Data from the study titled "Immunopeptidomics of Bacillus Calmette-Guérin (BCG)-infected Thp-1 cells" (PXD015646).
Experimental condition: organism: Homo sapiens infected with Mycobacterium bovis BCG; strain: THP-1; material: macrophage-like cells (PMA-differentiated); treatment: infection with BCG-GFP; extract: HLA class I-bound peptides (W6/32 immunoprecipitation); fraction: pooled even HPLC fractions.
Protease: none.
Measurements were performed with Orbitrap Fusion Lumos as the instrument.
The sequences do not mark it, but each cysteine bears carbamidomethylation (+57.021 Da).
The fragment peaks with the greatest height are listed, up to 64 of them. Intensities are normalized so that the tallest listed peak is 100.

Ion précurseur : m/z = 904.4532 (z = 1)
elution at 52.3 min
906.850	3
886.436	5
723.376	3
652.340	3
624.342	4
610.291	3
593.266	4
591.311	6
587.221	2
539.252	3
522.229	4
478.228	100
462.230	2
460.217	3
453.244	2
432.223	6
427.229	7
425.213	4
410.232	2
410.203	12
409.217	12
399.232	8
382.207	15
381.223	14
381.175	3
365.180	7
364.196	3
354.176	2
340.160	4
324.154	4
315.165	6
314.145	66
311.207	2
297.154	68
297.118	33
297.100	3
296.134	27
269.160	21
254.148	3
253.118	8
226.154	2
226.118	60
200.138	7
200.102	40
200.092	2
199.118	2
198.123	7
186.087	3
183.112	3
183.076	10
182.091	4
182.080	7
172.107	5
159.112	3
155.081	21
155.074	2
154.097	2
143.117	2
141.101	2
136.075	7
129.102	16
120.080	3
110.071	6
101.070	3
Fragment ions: {"y1 +Y": 182.08, "y2 +A": 253.12, "y3 +A": 324.15, "y4 +G": 381.18, "y5 +P": 478.23, "y6 +I": 591.31, "b2 +QA": 200.10, "b3 +N": 314.15, "b4 +I": 427.23, "b7 +PGA": 652.34, "b8 +A": 723.38, "b4-H2O": 409.22, "b4-NH3": 410.20, "a1": 101.07, "a2": 172.11, "a4": 399.23, "a7": 624.34, "prec-H2O": 886.44, "internal PG": 155.08, "internal AN": 186.09, "internal PGA": 226.12, "internal PGAA": 297.15, "internal NIPG": 382.21, "imm Y": 136.08}
Assignment: QANIPGAAY
Match confidence: 0.99
Alternative assignments: none
Chemical formula: C40H61N11O13 | Theoretical neutral mass: 903.4450 Da | Bond coverage: 7 of 8 | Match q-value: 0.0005 | Precursor neutral mass: 903.446 Da | Order not fixed by the main ion series: Q1-A2